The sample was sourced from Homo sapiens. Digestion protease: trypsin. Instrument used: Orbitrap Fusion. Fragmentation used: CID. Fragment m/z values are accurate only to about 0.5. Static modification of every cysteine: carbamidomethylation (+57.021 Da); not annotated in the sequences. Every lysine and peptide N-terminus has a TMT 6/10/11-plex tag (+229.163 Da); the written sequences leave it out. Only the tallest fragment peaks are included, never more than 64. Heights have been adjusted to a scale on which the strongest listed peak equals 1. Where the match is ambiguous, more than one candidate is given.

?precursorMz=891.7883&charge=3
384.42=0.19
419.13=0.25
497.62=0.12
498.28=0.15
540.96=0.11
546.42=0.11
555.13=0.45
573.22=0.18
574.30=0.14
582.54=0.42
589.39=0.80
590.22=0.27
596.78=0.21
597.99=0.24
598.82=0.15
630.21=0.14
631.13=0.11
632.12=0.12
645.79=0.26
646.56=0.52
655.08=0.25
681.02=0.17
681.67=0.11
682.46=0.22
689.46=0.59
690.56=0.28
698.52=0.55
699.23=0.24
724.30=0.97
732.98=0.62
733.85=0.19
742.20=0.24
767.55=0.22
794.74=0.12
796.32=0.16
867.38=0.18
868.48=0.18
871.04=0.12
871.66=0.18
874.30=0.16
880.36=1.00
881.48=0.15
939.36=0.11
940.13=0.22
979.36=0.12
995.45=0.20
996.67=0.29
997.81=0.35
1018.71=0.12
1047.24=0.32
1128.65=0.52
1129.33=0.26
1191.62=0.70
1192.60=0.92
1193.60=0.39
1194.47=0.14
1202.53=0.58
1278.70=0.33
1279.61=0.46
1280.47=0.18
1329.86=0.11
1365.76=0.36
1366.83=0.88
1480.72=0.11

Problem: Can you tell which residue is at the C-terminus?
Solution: Arginine, written R.

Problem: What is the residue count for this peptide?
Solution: A total of 22 residues.

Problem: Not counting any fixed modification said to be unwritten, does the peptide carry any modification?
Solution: No, nothing to report.

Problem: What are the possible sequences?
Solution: LDDGHLNNSLSSPVQADVYFPR (very strong)

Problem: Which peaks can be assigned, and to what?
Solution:
ion	m/z
y(4)+	582.54
y(6)+	796.32
y(7)+	867.38
y(8)+	995.45
y(10)+	1191.62
y(11)+	1278.70
y(12)+	1365.76
b(3)+	573.22
b(5)+	767.55
b(5)++	384.42
b(8)++	555.13
b(10)++	655.08
b(11)++	698.52
b(12)++	742.20
b(11)-H2O++	689.46
b(12)-H2O++	732.98
b(20)-H2O++	1192.60

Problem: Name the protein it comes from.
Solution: Galectin-related protein (LGALSL, Q3ZCW2), residues 14 to 35.

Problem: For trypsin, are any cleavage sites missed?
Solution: None present.